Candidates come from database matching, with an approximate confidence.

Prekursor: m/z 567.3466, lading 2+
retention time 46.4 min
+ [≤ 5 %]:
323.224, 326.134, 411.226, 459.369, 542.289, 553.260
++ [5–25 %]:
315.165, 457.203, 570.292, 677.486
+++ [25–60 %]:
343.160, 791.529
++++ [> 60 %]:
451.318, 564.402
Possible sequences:
* (+42.01)-MSVPLLK(+304.21) | 95%
Precursor error: -5.6 ppm | Share of listed intensity explained: 62% | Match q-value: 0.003 | Protein: Noelin (OLFM1, Q99784) | Organism: Homo sapiens
Peak identities:
- y2, 564.402
- y1, 451.318
- y3, 677.486
- b5, 570.292

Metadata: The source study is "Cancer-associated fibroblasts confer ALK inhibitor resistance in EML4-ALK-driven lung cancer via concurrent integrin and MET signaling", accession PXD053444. The sample originates from Homo sapiens. Sample details: run type: fraction series; extract: whole proteome (no phospho-enrichment); tmt channels: vehicle (DMSO) or ALK inhibitor (AL1), monoculture or coculture with fibroblasts, 4 replicates each; fraction: 10. Enzyme: trypsin. Acquisition was done on Q Exactive.